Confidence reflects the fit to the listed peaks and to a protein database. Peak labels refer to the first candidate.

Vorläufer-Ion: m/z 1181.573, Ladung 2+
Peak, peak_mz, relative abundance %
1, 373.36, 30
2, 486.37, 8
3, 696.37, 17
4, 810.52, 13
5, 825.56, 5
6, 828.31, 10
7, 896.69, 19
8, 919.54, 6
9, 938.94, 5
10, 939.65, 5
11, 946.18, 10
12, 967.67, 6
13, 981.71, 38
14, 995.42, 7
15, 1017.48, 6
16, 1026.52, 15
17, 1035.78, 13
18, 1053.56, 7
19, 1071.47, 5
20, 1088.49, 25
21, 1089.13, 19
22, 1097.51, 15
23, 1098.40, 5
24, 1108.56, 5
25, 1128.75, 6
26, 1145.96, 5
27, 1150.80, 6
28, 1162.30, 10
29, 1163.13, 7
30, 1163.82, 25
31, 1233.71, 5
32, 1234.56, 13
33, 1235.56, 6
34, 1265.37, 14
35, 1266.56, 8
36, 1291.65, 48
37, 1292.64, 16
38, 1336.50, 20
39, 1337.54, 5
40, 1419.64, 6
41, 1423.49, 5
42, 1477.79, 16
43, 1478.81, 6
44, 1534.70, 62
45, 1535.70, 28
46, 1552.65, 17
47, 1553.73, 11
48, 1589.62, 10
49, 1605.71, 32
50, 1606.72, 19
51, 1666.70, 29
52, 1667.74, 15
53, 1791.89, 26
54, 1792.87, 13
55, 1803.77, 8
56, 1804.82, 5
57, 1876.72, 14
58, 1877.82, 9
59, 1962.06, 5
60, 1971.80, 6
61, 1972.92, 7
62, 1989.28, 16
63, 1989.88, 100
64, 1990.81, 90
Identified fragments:
m/z 373.36: y3+
m/z 486.37: y4+
m/z 696.37: y6+
m/z 810.52: y7+
m/z 828.31: b8+
m/z 896.69: y16++
m/z 938.94: b18++
m/z 939.65: y8+
m/z 946.18: y17++
m/z 981.71: y18++
m/z 995.42: b19++
m/z 1026.52: y9+
m/z 1053.56: b10-H2O+
m/z 1071.47: b10+
m/z 1088.49: y20++
m/z 1097.51: y10+
m/z 1098.40: y10+ isotope
m/z 1108.56: b21++
m/z 1145.96: y21++
m/z 1234.56: y11+
m/z 1235.56: y11+ isotope
m/z 1291.65: y12+
m/z 1292.64: y12+ isotope
m/z 1336.50: b13+
m/z 1337.54: b13+ isotope
m/z 1423.49: b14+
m/z 1477.79: y13+
m/z 1478.81: y13+ isotope
m/z 1534.70: y14+
m/z 1535.70: y14+ isotope
m/z 1552.65: b15+
m/z 1553.73: b15+ isotope
m/z 1605.71: y15+
m/z 1606.72: y15+ isotope
m/z 1666.70: b16+
m/z 1667.74: b16+ isotope
m/z 1791.89: y16+
m/z 1792.87: y16+ isotope
m/z 1876.72: b18+
m/z 1877.82: b18+ isotope
m/z 1962.06: y18+
m/z 1971.80: b19-H2O+
m/z 1989.88: b19+
m/z 1990.81: b19+ isotope
Ranked matches:
1) ADVDAVWAGWGHASENPLLPEK (99%)
PTMs: none
Elemental formula: C107H156N28O33
Intensity explained: 82%
Species: Saccharomyces cerevisiae
Observed mass: 2361.131 Da
Stretches of unproven order: V3-D4, P17-L18, P20-E21

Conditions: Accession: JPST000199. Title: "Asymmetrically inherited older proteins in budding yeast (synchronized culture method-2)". Biological source: Saccharomyces cerevisiae. Digestion: trypsin. These spectra were measured on LTQ Orbitrap. MS2 resolution: low (0.5 m/z tolerance).